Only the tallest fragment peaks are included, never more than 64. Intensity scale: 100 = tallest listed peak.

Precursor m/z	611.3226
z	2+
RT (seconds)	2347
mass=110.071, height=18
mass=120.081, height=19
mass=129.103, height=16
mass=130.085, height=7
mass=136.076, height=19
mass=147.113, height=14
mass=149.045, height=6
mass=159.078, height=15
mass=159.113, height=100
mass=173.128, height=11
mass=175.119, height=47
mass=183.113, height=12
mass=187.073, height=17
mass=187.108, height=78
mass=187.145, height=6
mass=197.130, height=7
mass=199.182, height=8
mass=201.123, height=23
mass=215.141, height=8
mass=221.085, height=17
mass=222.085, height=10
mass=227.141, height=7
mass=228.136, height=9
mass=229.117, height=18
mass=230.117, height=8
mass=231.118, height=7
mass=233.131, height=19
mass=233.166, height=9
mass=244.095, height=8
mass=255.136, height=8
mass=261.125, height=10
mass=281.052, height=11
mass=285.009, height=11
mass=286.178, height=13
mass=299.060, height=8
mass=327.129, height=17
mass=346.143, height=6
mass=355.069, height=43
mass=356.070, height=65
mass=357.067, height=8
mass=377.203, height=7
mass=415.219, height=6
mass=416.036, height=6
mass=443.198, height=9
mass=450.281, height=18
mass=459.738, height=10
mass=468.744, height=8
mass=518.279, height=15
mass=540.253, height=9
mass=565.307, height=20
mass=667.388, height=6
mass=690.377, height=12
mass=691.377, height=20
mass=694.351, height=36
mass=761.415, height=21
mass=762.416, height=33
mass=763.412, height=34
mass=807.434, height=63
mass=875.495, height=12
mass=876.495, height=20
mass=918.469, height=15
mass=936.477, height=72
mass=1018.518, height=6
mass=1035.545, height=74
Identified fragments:
y1	175.119
y3	450.281
y4	565.307
y5	694.351
y6	807.434
y7	936.477
y7^2+	468.744
y8	1035.545
y8^2+	518.279
b2	187.108
b3	286.178
b4	415.219
y7-H2O	918.469
y7-H2O^2+	459.738
y8-NH3	1018.518
a2	159.113
internal VE-CO	201.123
internal VE	229.117
Imm-F	120.081
Putative peptide: SVVELEDFKR (high)
PTMs: none
Monoisotopic mass: 1220.6401 Da
Error: -7.7 ppm
Backbone bonds with an ion: 7 of 9
From protein: Asporin (ASPN, Q3ZBN5)
Organism: Bos taurus
Precursor neutral mass: 1220.631 Da
Specificity: one end was not made by the enzyme
Stretches of unproven order: S1-V2, F8-K9

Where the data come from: Material from Bos taurus was analysed. Sample conditions: strain: Holstein; material: rumen epithelium. Protein digestion was performed with trypsin. Instrument: Q Exactive HF, HCD.